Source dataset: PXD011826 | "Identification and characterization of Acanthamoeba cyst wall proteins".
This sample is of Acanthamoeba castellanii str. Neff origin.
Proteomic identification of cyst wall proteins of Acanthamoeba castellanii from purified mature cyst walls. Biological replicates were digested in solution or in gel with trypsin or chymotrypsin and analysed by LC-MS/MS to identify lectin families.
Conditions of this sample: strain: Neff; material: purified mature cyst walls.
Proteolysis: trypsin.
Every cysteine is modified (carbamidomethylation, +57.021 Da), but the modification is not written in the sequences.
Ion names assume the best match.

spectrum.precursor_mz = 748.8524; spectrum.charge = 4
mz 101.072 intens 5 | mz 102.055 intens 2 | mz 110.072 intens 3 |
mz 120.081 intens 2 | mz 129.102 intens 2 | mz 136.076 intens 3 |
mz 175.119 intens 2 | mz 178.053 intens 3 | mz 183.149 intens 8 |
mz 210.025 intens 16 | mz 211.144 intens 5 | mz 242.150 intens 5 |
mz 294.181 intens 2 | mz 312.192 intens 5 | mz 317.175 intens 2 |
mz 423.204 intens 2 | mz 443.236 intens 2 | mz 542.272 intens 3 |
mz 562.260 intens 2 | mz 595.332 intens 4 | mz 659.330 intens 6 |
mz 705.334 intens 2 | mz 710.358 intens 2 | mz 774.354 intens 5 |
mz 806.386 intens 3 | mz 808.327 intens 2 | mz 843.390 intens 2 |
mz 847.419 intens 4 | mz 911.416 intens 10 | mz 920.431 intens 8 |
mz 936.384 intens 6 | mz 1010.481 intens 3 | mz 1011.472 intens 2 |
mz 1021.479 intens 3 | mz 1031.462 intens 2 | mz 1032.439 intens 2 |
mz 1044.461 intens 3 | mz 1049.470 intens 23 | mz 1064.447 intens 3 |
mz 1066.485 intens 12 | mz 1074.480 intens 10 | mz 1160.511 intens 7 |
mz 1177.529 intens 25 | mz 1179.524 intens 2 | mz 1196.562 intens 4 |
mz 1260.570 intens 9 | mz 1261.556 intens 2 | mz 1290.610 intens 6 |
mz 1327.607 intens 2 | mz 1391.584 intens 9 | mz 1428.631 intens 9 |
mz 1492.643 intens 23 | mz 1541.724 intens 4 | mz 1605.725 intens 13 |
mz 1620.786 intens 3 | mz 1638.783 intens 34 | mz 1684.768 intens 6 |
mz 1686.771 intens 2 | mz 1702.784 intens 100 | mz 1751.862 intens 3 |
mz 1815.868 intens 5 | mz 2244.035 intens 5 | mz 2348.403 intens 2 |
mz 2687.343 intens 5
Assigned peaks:
mz,ion
101.072,imm(Q)
102.055,imm(E)
110.072,imm(H)
136.076,imm(Y)
175.119,y1
183.149,int(LP-CO)
211.144,int(LP)
242.150,b2
294.181,int(PLT-H2O)
312.192,int(PLT)
423.204,y3
443.236,int(PLTM)
542.272,b4
595.332,y5-CH4SO
659.330,y5
705.334,b5
710.358,y6-CH4SO
774.354,y6
806.386,b6
843.390,y13-NH3++
847.419,y7-CH4SO
911.416,y7
920.431,b7
1010.481,y8-CH4SO
1021.479,a8
1031.462,b8-H2O
1032.439,b8-NH3
1049.470,b8
1074.480,y8
1160.511,b9-NH3
1177.529,b9
1196.562,y9-CH4SO
1290.610,b10
1327.607,y10-CH4SO
1492.643,y11
1541.724,y12-CH4SO
1605.725,y12
1638.783,y13-CH4SO
1684.768,y13-H2O
1702.784,y13
1751.862,y14-CH4SO
1815.868,y14
Call: IQYHYTNEQLPLTMWYHDHVM(+15.99)TR (very high, 99%)
Calculated mass: 2991.3796 Da
Share of listed intensity explained: 78%
Bonds covered: 16 of 22
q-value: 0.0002
From protein: Twinarginine translocation pathway protein, putative (ACA1_068450, L8HFQ2)